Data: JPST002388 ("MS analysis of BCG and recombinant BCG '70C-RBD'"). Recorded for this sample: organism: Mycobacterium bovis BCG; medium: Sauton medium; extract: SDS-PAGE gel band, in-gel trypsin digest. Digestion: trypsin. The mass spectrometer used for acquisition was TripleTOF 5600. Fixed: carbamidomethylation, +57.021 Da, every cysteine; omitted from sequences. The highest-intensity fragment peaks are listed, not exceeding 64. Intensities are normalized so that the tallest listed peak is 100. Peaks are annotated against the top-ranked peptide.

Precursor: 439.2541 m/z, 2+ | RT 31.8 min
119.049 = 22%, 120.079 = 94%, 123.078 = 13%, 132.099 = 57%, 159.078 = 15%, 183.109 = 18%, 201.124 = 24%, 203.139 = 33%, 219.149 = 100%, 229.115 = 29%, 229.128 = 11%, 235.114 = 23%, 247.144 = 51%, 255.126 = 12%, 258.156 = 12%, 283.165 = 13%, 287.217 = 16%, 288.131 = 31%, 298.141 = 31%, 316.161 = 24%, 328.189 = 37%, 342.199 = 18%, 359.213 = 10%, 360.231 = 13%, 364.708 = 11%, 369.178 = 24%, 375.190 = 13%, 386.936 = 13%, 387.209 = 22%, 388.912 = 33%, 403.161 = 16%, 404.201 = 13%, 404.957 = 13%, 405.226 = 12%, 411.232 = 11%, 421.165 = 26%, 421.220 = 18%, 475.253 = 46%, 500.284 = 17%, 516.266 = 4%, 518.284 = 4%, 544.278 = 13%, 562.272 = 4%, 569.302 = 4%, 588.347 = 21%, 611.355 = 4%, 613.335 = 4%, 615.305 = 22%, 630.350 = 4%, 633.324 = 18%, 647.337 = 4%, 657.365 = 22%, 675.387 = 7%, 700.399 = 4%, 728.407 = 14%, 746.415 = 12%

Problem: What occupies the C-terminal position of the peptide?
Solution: Leucine or isoleucine, i.e. L/I.

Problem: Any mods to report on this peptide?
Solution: No, nothing to report.

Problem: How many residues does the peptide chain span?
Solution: A total of 8 residues.

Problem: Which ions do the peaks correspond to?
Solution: 203.139 = y2; 518.284 = y5; 247.144 = b2; 360.231 = b3; 475.253 = b4; 588.347 = b5; 746.415 = b7; 657.365 = b6-18; 728.407 = b7-18; 219.149 = a2; 328.189 = int. VID; 120.079 = Imm-F

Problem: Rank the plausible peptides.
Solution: FVIDISAL
ID confidence: very strong, 98%

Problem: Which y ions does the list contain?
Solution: y2 and y5.

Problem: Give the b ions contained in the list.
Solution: b2, b3, b4, b5 and b7.